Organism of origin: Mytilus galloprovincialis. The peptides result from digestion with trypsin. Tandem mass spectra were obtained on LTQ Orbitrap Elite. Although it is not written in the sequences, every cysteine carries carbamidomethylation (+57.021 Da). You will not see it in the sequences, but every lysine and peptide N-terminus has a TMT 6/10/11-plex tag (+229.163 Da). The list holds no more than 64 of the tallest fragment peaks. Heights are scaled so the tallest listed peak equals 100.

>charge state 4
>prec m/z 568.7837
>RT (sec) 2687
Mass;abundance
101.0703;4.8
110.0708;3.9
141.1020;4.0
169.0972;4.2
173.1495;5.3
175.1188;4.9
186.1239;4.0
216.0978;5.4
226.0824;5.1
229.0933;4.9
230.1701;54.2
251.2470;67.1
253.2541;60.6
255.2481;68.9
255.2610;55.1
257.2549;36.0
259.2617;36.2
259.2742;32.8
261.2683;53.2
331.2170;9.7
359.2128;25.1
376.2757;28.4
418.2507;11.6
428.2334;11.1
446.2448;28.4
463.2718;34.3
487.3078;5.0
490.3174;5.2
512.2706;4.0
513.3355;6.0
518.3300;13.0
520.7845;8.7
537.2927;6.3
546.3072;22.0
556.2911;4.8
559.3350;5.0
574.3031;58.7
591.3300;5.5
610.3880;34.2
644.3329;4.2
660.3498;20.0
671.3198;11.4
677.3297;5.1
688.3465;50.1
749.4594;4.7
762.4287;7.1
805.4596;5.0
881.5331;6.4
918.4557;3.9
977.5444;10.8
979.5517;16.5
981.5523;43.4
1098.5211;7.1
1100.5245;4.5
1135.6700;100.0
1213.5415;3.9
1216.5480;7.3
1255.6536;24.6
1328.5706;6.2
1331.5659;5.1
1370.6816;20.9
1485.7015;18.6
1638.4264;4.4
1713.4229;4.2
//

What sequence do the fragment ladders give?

Charge 4+ and m/z 568.7837 put the neutral mass of the precursor at 2271.106 Da.

The y series is read from the C-terminus and starts from water plus a proton (19.018):
y1 376.2757: +357.2579 = K(+229.16)
y2 513.3355: +137.0598 = H
y3 610.3880: +97.0525 = P
y(n) 1255.6536: +645.2656 = an unresolved gap
y(n) 1370.6816: +115.0280 = D
y(n) 1485.7015: +115.0199 = D
From the final y ion to the whole peptide (MH+): 786.41 = an unresolved gap

b-ion series, N-terminus onward, starting at 1.007 (a proton):
b1 359.2128: +358.2055 = E with the terminal +229.16
b2 446.2448: +87.0320 = S
b3 574.3031: +128.0583 = Q
b4 688.3465: +114.0434 = N

Joining the ladders at b 688.3465 and y 1485.7015: 99.07 = V

What the steps support is ESQNVDD[645.2656]PHK; they leave the rest open.

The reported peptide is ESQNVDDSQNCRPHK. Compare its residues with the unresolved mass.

645.2656 = SQNC[Carbamidomethyl]R (calculated 645.265)
Total: 2271.107 Da calculated, 2271.106 Da from the precursor.

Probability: 99%
Labelled peaks:
ion	m/z
Imm-Q	101.0703
Imm-H	110.0708
tag ion	230.1701
a1	331.2170
b1	359.2128
y1	376.2757
a2	418.2507
b2-H2O	428.2334
b2	446.2448
y6-NH3^2	512.2706
y2	513.3355
y6^2	520.7845
a3	546.3072
b3-H2O	556.2911
b3	574.3031
y3	610.3880
a4	660.3498
b4-NH3	671.3198
y9-NH3^2	677.3297
b4	688.3465
y4-NH3	749.4594
y8	1255.6536
y9	1370.6816
y10	1485.7015